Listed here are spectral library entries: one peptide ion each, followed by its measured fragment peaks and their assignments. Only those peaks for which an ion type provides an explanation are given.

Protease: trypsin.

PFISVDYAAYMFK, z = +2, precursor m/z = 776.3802
120.081:43 (imm(F))
129.101:20 (y_1-H2O)
136.075:29 (imm(Y))
147.112:16 (y_1)
217.134:100 (a_2)
245.129:99 (b_2)
284.126:5 (internal-SVD-H2O)
294.178:16 (y_2)
300.191:5 (internal-ISV)
302.135:5 (internal-SVD)
350.135:6 (internal-DYA)
358.213:11 (b_3)
421.172:9 (internal-DYAA)
425.221:12 (y_3)
427.234:10 (b_4-H2O)
445.245:7 (b_4)
588.279:23 (y_4)
730.356:25 (y_6)
893.422:19 (y_7)
1008.447:26 (y_8)
1107.511:15 (y_9)
1194.551:61 (y_10)
1307.639:29 (y_11)
1454.707:11 (y_12)
Confidence: 99%

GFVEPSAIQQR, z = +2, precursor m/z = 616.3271
120.081:14 (imm(F))
175.121:10 (y_1)
177.102:16 (a_2)
205.097:19 (b_2)
304.167:12 (b_3)
431.236:5 (y_3)
544.319:5 (y_4)
702.386:11 (y_6)
799.442:100 (y_7)
910.473:4 (y_8-H2O)
928.491:18 (y_8)
1027.543:6 (y_9)
Confidence: 99%

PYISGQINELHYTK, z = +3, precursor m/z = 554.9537
101.071:52 (imm(Q))
102.054:27 (imm(E))
110.071:100 (imm(H))
116.070:20 (y_2-NH3^2)
136.074:77 (imm(Y))
261.128:70 (b_2)
322.188:11 (y_5-H2O^2)
411.225:22 (y_3)
548.280:32 (y_4)
646.319:24 (b_6)
661.371:17 (y_5)
790.415:31 (y_6)
904.457:57 (y_7)
1017.552:28 (y_8)
1289.647:17 (y_11)
Confidence: 95%
Other candidates: PYISGQINEIHYTK [5%]